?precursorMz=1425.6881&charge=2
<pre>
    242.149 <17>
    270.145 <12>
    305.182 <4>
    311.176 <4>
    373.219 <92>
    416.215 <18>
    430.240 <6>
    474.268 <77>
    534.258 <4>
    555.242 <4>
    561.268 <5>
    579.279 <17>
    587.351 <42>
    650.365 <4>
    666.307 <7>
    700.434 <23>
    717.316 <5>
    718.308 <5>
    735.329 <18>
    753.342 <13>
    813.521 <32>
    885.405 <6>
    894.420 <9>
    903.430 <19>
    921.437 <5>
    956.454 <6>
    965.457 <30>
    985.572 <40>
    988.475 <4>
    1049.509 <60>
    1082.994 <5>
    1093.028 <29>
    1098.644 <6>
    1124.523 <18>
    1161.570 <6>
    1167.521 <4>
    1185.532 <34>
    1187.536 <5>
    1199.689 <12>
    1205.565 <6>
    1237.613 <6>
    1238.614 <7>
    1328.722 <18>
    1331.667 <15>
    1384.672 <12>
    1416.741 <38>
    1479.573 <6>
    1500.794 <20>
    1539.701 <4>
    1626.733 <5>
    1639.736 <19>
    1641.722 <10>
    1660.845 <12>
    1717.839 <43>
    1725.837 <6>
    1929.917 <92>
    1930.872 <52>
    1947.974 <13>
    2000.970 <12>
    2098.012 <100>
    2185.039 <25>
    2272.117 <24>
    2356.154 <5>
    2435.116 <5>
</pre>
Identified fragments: 373.219 y3 +PTR, 474.268 y4 +T, 587.351 y5 +L, 700.434 y6 +L, 813.521 y7 +L, 985.572 y9 +GD, 1098.644 y10 +L, 1199.689 y11 +T, 1328.722 y12 +Q(deam), 1500.794 y14 +GD, 1660.845 y15 +C(cam), 1717.839 y16 +G, 1929.917 y18 +PD, 965.457 y18++, 2000.970 y19 +A, 2098.012 y20 +P, 1049.509 y20++, 2185.039 y21 +S, 1093.028 y21++, 2435.116 y23 +YS, 416.215 b4, 579.279 b5 +Y, 666.307 b6 +S, 753.342 b7 +S, 921.437 b9 +PA, 956.454 y18-H2O++, 270.145 b3-H2O, 561.268 b5-H2O, 735.329 b7-H2O, 903.430 b9-H2O, 242.149 internal LQ
Candidate peptides:
* SSLQYSSPAPDGC(cam)GDQ(deam)TLGDLLLTPTR (0.99)
Modified residues: carbamidomethylation on C13 and deamidation on Q16 | Precursor error: +8.0 ppm | Matched intensity: 72% | Species: Homo sapiens | Neutral mass: 2849.362 Da | Order taken from the database: S1-Q4, P10-D11, G14-D15, G19-D20, P25-R27

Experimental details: The sample was prepared from Homo sapiens. A methods benchmark asking whether a fast online 2D SCX-RP UHPLC-MS/MS workflow can match or beat long-gradient 1D RP UHPLC-MS/MS for proteome coverage, given total analysis time and sample amount. A human cell lysate digest was analysed by 1D runs with gradients from 45 to 600 min in triplicate, and by 2D runs with short or long gradients over SCX salt-step fractions. Sample details: run type: fraction series; material: cell lysate tryptic digest; method: 2D SCX-RP UHPLC-MS/MS, long gradients; fraction: SCX 10 mM salt step. Proteins were cut into peptides with trypsin. Fragmentation = HCD.